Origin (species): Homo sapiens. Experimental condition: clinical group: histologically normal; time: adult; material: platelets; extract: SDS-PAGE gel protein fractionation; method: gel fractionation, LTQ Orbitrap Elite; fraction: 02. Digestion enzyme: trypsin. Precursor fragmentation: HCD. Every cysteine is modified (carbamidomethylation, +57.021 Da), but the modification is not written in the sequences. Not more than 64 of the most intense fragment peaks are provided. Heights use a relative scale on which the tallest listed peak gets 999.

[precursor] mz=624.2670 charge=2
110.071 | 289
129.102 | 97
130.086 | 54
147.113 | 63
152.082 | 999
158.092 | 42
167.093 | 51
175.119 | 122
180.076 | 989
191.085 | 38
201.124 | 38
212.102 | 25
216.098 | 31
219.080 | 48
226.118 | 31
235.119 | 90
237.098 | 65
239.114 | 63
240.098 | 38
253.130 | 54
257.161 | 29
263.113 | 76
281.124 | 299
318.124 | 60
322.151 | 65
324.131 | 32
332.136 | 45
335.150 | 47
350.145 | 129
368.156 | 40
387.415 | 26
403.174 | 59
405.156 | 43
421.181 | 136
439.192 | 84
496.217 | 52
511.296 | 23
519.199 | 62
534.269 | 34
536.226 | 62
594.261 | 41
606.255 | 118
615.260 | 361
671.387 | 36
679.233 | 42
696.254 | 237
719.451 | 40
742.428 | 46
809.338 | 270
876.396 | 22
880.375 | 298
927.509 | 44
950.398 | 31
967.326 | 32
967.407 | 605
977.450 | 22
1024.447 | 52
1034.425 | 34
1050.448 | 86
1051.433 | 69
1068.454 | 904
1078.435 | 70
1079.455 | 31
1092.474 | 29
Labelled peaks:
mz,ion
175.119,y1 +R
335.150,y2 +C
536.226,y4 +NS
696.254,y5 +C
809.338,y6 +L
880.375,y7 +A
967.407,y8 +S
1068.454,y9 +T
180.076,b1 +(ac)-H
281.124,b2 +T
368.156,b3 +S
439.192,b4 +A
158.092,y1-NH3
318.124,y2-NH3
405.156,y3-NH3
519.199,y4-NH3
679.233,y5-NH3
1050.448,y9-H2O
1051.433,y9-NH3
263.113,b2-H2O
350.145,b3-H2O
421.181,b4-H2O
534.269,b5-H2O
152.082,a1
253.130,a2
615.260,p-H2O^2+
110.071,imm H
Peptide: (ac)-HTSALCNSCR, very strong
Modifications: acetylation on the N-terminus
Molecular formula: C47H78N18O18S2
Theoretical neutral mass: 1246.5183 Da
Error: +0.9 ppm
Share of listed intensity explained: 79%
Backbone bonds with an ion: 8 of 9
Protein match: Talin-1 (TLN1, Q9Y490)